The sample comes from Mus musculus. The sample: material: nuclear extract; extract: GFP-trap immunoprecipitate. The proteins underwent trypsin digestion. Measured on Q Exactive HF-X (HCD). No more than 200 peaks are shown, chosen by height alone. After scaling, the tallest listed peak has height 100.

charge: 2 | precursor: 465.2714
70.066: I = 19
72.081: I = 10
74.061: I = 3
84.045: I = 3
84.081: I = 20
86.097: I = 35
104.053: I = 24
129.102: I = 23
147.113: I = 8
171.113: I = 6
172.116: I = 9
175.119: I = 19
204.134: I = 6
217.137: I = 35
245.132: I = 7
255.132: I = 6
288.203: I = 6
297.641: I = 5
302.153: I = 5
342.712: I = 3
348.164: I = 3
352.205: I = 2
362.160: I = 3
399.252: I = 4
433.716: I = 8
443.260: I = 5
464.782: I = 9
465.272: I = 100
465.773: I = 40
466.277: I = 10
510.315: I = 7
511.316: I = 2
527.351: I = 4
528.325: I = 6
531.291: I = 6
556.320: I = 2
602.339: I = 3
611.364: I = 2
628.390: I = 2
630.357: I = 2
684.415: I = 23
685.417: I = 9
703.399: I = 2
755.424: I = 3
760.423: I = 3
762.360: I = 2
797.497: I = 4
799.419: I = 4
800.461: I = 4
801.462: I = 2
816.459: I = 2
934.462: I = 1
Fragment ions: 175.119: y1, 628.390: y5, 816.459: y7, 171.113: b2, 302.153: b3, 755.424: b7, 510.315: y4-NH3, 611.364: y5-NH3, 799.419: y7-NH3, 465.272: p^2, 70.066: imm. P, 72.081: imm. V, 74.061: imm. T, 86.097: imm. L/I, 104.053: imm. M, 465.773: p^2+i, 466.277: p^2+2i, 511.316: y4-NH3+i
Call: LGMTPVRR (very high)
Modified residues: none
Monoisotopic mass: 928.5277 Da
Error: +0.6 ppm
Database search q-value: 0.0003
Stretches of unproven order: T4-R7